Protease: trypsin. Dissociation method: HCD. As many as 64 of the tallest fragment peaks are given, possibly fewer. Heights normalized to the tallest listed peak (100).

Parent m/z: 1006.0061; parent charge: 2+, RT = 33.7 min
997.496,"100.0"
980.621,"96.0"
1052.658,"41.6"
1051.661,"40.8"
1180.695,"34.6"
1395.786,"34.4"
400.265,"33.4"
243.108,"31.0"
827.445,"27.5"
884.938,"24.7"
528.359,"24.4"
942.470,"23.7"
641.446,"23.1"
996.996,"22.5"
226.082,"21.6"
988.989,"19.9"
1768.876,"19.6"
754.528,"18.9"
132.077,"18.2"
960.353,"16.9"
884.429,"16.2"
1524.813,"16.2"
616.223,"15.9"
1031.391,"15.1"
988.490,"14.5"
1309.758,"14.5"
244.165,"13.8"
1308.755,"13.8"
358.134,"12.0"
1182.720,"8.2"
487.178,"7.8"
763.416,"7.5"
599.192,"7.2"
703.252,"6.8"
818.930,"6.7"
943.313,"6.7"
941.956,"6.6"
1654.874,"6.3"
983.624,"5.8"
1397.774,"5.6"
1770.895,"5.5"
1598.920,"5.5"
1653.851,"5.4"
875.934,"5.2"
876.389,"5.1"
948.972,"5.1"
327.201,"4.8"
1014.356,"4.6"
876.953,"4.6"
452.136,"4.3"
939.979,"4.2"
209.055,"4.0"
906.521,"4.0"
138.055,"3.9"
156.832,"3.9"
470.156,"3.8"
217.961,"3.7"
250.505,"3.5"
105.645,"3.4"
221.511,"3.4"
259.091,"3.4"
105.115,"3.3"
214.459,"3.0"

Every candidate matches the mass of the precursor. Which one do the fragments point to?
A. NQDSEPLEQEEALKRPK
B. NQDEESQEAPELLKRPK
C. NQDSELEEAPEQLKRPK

B, which is NQDEESQEAPELLKRPK.

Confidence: 0.99
What each peak is:
- b2-NH3, 226.082
- b2, 243.108
- y2, 244.165
- internal-EE, 259.091
- b3, 358.134
- y3, 400.265
- b4-NH3, 470.156
- b4, 487.178
- y4, 528.359
- b5-NH3, 599.192
- b5, 616.223
- y5, 641.446
- b6, 703.252
- y6, 754.528
- y14-NH3++, 818.930
- y14++, 827.445
- b15++, 884.429
- b15++ isotope, 884.938
- y16-H2O++, 939.979
- b8-NH3, 943.313
- y16++, 948.972
- b8, 960.353
- y8, 980.621
- p-H2O++, 996.996
- p-NH3++, 997.496
- b9-NH3, 1014.356
- b9, 1031.391
- y9, 1051.661
- y9 isotope, 1052.658
- y10, 1180.695
- y11, 1308.755
- y11 isotope, 1309.758
- y12, 1395.786
- y13, 1524.813
- y14, 1653.851
- y15, 1768.876